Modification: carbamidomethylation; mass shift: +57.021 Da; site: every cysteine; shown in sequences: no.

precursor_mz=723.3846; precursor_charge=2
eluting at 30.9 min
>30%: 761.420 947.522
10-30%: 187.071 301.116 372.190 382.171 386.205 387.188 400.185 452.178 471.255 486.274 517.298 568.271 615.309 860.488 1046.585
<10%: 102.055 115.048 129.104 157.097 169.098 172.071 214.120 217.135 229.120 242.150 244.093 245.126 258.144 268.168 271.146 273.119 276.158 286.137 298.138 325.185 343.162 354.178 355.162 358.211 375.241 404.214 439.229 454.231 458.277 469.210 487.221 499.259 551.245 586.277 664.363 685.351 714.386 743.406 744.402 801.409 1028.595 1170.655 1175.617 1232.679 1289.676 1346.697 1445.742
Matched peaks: y2 +EK (276.158) | y3 +Q (404.214) | y4 +L (517.298) | y5 +F (664.363) | y6 +P (761.420) | y7 +V (860.488) | y8 +S (947.522) | y9 +V (1046.585) | y10 +E (1175.617) | y12 +GG (1289.676) | y13 +G (1346.697) | b2 +VG (157.097) | b3 +G (214.120) | b5 +GE (400.185) | b6 +V (499.259) | b7 +S (586.277) | b8 +V (685.351) | y2-H2O (258.144) | y3-H2O (386.205) | y3-NH3 (387.188) | y6-H2O (743.406) | y6-NH3 (744.402) | y9-H2O (1028.595) | b5-H2O (382.171) | b7-H2O (568.271) | a2 (129.104) | a5 (372.190) | a6 (471.255) | p-H2O++ (714.386) | internal GGG (172.071) | internal GE (187.071) | internal PF-CO (217.135) | internal EV (229.120) | internal LQ (242.150) | internal GGE (244.093) | internal PF (245.126) | internal GGGE (301.116) | internal GGEV (343.162) | internal PFL (358.211) | internal PFLQ (486.274) | immonium E (102.055)
Likeliest peptide: VGGGEVSVPFLQEK
Match confidence: confident, 99%
Elemental formula: C65H104N16O21 | Calculated monoisotopic mass: 1444.7562 Da | Precursor mass error: -1.1 ppm | Share of listed intensity explained: 79% | Protein match: DNA damage-inducible protein 1 (LOC101491773, A0A1S2Y6J9) | Measured neutral mass: 1444.755 Da

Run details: Source organism: Cicer arietinum. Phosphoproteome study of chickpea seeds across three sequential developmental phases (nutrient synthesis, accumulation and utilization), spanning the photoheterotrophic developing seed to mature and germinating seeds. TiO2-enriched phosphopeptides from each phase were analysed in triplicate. Digested with trypsin. The experiment used TripleTOF 6600 as its mass spectrometer.